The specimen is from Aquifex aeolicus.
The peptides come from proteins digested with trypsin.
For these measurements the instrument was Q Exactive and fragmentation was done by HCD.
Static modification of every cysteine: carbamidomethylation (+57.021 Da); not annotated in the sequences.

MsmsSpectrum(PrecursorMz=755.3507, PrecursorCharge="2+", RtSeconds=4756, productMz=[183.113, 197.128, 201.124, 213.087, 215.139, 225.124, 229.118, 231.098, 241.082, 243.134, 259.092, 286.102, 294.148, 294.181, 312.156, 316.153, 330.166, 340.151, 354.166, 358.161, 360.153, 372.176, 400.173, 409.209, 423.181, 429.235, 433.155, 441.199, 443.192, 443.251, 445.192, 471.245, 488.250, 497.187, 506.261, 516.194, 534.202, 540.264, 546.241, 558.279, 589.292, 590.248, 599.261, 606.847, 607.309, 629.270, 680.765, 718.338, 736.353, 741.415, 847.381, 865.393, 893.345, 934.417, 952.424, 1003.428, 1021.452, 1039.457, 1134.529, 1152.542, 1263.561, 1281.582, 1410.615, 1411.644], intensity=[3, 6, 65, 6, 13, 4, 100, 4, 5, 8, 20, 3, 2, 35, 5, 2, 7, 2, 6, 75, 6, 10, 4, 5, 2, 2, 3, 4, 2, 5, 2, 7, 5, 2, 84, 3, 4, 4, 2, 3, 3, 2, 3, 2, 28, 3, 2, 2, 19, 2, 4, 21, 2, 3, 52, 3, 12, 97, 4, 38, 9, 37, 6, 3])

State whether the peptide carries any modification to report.
No reportable modification.

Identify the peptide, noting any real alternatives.
VEELSSEETPDFK [firm]

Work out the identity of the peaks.
294.181	y(2) +FK
409.209	y(3) +D
506.261	y(4) +P
607.309	y(5) +T
736.353	y(6) +E
865.393	y(7) +E
952.424	y(8) +S
1039.457	y(9) +S
1152.542	y(10) +L
1281.582	y(11) +E
1410.615	y(12) +E
229.118	b(2) +VE
358.161	b(3) +E
471.245	b(4) +L
558.279	b(5) +S
488.250	y(4)-H2O
589.292	y(5)-H2O
718.338	y(6)-H2O
847.381	y(7)-H2O
934.417	y(8)-H2O
1021.452	y(9)-H2O
1134.529	y(10)-H2O
340.151	b(3)-H2O
540.264	b(5)-H2O
201.124	a(2)
330.166	a(3)
443.251	a(4)
213.087	int PD
215.139	int EL-CO
225.124	int EL-H2O
231.098	int ET
241.082	int EE-H2O
243.134	int EL
259.092	int EE
354.166	int EEL-H2O
360.153	int PDF
372.176	int EEL
433.155	int SSEE

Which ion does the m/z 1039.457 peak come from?
Identity of m/z 1039.457: y(9) - the last 9 residues (SSEETPDFK), charge 1+.

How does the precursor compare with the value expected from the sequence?
By calculation the m/z is 755.3514, which means an error of -0.9 ppm.